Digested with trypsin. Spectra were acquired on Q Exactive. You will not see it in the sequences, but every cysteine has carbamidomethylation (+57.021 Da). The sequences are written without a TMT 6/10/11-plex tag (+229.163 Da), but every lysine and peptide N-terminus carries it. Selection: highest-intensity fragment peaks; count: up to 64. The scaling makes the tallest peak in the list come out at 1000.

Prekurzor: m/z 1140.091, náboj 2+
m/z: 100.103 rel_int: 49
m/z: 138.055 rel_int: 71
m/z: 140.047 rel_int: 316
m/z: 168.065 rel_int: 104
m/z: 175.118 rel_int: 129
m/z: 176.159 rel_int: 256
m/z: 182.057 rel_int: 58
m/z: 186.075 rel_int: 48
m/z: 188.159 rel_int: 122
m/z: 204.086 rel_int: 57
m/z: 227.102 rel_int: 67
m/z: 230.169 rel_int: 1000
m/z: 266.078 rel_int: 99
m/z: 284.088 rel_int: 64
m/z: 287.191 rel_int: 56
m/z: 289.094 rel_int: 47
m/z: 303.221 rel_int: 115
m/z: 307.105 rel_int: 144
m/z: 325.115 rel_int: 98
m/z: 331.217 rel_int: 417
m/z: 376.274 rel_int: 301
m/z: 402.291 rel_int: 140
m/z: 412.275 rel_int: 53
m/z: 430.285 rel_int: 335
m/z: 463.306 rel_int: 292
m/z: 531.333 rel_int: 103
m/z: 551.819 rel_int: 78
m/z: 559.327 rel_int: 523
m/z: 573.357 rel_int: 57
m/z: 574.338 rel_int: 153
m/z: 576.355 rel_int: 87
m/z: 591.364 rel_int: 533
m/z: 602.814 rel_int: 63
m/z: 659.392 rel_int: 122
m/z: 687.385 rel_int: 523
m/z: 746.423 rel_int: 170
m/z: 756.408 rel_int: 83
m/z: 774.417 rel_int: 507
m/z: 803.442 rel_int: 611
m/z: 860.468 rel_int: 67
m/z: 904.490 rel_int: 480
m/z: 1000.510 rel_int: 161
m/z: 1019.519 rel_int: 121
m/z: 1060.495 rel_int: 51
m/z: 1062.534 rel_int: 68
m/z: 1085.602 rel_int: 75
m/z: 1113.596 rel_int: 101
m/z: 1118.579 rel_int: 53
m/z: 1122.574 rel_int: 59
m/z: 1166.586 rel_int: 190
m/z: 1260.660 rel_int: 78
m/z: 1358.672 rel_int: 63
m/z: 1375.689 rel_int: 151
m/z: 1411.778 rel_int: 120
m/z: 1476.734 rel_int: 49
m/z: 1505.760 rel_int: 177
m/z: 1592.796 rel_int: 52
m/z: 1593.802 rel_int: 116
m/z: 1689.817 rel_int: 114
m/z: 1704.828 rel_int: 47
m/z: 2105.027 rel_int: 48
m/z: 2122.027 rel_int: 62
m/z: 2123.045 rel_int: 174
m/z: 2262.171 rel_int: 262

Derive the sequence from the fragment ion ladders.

The uncharged mass of the precursor at m/z 1140.091 (2+) is 2278.167 Da.

From the C-terminus, the y series, with water plus one proton (19.018) as its origin:
y1 376.274: +357.256 = K(+229.16)
y2 463.306: +87.032 = S
y3 591.364: +128.058 = Q
y5 803.442: +212.078 = a gap (could be D + P, in either order)
y6 904.490: +101.048 = T
y7 1019.519: +115.029 = D
y8 1166.586: +147.067 = F
y ion 1505.760: +339.174 = a stretch of undetermined residues
y ion 1592.796: +87.036 = S
Mass difference, last y ion to MH+: 686.38 = a stretch of undetermined residues

b ions in order from the N-terminus, measured from a proton (1.007):
b1 331.217: +330.210 = T with the terminal +229.16
b2 430.285: +99.068 = V
b3 559.327: +129.042 = E
b4 687.385: +128.058 = Q
b5 774.417: +87.032 = S
b7 1000.510: +226.093 = a gap (could be E + P, in either order)
b8 1113.596: +113.086 = L/I
b9 1260.660: +147.064 = F
b10 1375.689: +115.029 = D
b11 1476.734: +101.045 = T

Putting the steps together: TVEQS[226.093]LFDT[212.078]QSK. This is not a full sequence. L is written for L/I.

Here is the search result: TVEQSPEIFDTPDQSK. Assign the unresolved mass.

The gap of 226.093 is PE, calculated 226.095.
The gap of 212.078 is PD, calculated 212.080.
Calculated mass 2278.173 Da; observed 2278.167 Da.

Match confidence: firm, 99%
What each peak is: internal PE = 227.102, cleaved tag = 230.169, a1 = 303.221, b1 = 331.217, y1 = 376.274, a2 = 402.291, b2-H2O = 412.275, b2 = 430.285, y2 = 463.306, a3 = 531.333, b3 = 559.327, y3-H2O = 573.357, y3-NH3 = 574.338, y3 = 591.364, a4 = 659.392, b4 = 687.385, a5 = 746.423, b5-H2O = 756.408, b5 = 774.417, y5 = 803.442, y6 = 904.490, b7 = 1000.510, y7 = 1019.519, a8 = 1085.602, b8 = 1113.596, y8 = 1166.586, b9 = 1260.660, b10-NH3 = 1358.672, b10 = 1375.689, b11 = 1476.734, y11 = 1505.760, y12 = 1592.796